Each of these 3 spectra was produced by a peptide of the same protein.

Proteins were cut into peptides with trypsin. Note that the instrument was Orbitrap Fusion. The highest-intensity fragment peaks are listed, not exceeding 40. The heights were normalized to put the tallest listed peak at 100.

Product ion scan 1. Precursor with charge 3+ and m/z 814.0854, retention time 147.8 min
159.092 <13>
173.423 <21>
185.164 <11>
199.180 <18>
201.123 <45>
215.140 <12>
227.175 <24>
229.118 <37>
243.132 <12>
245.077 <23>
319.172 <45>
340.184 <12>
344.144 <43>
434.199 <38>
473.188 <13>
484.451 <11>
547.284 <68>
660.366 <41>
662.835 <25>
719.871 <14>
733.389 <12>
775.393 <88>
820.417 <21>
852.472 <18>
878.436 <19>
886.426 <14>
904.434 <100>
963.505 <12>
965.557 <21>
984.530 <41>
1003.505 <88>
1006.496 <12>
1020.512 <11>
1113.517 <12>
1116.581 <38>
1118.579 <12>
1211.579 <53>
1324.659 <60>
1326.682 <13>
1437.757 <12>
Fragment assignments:
319.172 y3
434.199 y4
547.284 y5
660.366 y6
775.393 y7
904.434 y8
1003.505 y9
1116.581 y10
984.530 y18^2+
229.118 b2
344.144 b3
473.188 b4
1211.579 b11
1324.659 b12
662.835 b12^2+
1437.757 b13
886.426 y8-18
201.123 a2
199.180 int. LI-28
215.140 int. LE-28
227.175 int. LI
243.132 int. LE
245.077 int. DE
340.184 int. EPL
What it could be:
#1 DLDEPLEGKDVLIVEDIIDSGR 99%

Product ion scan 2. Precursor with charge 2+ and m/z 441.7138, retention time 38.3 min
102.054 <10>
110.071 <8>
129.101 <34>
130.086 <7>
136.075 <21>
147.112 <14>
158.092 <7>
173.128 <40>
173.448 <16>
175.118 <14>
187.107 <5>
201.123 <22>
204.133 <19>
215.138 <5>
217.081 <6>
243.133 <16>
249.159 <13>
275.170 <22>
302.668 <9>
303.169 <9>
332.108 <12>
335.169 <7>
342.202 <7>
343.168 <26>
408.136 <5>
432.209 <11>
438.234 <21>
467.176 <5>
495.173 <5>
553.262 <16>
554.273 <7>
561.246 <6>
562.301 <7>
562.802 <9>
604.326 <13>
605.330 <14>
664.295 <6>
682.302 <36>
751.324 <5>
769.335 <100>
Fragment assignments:
147.112 y1
204.133 y2
275.170 y3
438.234 y4
553.262 y5
682.302 y6
769.335 y7
201.123 b2
129.101 y1-18
130.086 y1-17
187.107 y2-17
664.295 y6-18
751.324 y7-18
173.128 a2
217.081 int. SE
332.108 int. SED
408.136 int. EDY
495.173 int. SEDY
102.054 Imm-E
136.075 Imm-Y
What it could be:
#1 ISEDYAGK 99%

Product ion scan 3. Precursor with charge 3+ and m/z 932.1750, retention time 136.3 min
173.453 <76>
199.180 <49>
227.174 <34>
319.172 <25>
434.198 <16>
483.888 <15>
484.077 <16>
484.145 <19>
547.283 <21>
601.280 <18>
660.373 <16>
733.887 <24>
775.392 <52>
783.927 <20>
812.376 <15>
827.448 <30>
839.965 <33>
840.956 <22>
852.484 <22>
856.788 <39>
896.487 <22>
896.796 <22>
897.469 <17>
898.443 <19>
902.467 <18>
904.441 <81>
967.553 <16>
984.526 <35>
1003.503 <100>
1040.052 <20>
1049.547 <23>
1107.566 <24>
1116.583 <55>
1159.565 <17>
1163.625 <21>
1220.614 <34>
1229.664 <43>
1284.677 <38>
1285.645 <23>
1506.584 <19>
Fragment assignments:
319.172 y3
434.198 y4
547.283 y5
660.373 y6
775.392 y7
904.441 y8
1003.503 y9
1116.583 y10
1229.664 y11
984.526 y18^2+
1220.614 y22^2+
1284.677 y23^2+
856.788 y23^3+
227.174 b2
827.448 b7
733.887 b13^2+
839.965 b15^2+
1040.052 y19-18^2+
199.180 a2
What it could be:
#1 IIKDLDEPLEGKDVLIVEDIIDSGR 99%

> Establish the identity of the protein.
Hypoxanthine phosphoribosyltransferase (hpt, C0DBI6, [Clostridium] asparagiforme).

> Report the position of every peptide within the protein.
ISEDYAGK (32-39), IIKDLDEPLEGKDVLIVEDIIDSGR (87-111), DLDEPLEGKDVLIVEDIIDSGR (90-111).

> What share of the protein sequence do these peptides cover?
Covered: 33 of 182 residues = 18%.